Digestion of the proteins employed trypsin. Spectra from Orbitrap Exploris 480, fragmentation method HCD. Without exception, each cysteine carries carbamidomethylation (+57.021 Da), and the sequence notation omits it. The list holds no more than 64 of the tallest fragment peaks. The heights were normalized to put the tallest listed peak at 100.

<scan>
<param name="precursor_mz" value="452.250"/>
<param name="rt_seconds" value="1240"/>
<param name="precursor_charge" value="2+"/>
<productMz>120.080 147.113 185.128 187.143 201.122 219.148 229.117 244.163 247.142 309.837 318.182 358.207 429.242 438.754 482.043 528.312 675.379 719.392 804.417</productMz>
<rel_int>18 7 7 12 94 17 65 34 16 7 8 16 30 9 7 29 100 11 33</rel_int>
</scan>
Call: VEFVANPK
Est. probability: 99%
Close rivals: nothing close
Molecular formula: C42H66N10O12
Monoisotopic mass: 902.4862 Da
Share of listed intensity explained: 90%
Bond coverage: 7 of 7
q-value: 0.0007
Order taken from the database: none
Fragment matches:
mz,ion
120.080,F immonium
147.113,y1+
201.122,a2+
219.148,FV-CO internal
229.117,b2+
244.163,y2+
247.142,FV internal
318.182,FVA internal
358.207,y3+
429.242,y4+
528.312,y5+
675.379,y6+
804.417,y7+